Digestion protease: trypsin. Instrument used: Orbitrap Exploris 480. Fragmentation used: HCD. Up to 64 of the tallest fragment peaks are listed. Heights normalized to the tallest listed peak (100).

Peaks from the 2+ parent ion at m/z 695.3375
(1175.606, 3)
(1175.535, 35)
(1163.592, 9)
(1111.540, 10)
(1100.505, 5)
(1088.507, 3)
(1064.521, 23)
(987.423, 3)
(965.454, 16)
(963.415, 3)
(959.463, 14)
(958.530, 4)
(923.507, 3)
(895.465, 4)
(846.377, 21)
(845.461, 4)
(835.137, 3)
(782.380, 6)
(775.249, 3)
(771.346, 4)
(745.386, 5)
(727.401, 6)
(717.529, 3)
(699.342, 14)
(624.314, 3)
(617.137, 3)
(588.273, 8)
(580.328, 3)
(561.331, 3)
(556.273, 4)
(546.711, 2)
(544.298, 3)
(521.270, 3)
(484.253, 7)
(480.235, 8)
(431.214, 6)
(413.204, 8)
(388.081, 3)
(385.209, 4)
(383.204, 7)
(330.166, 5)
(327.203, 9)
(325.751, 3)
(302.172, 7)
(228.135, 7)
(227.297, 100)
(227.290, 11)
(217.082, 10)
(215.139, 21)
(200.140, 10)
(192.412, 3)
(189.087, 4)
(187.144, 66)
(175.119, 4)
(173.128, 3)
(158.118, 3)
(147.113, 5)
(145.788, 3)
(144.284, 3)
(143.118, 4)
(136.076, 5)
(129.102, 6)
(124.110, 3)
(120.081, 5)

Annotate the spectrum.
187.144 a2
215.139 b2
302.172 b3
330.166 LSE internal
383.204 y4
413.204 b4-18
431.214 b4
480.235 y9^2
484.253 y5
544.298 b5
556.273 y11-64^2
588.273 y11^2
699.342 y7
782.380 y8-64
846.377 y8
895.465 y9-64
959.463 y9
1088.507 y10
1111.540 y11-64
1175.535 y11

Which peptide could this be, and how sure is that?
* TLSELM[Oxidation]SQTGHLG (99%)

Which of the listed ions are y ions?
y4, y5, y7, y8, y9, y10 and y11.

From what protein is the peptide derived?
Laminin subunit alpha-5 (LAMA5, O15230), residues 2288 to 2300.

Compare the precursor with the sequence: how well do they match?
The calculated value is m/z 695.3376, and the resulting error is -0.1 ppm.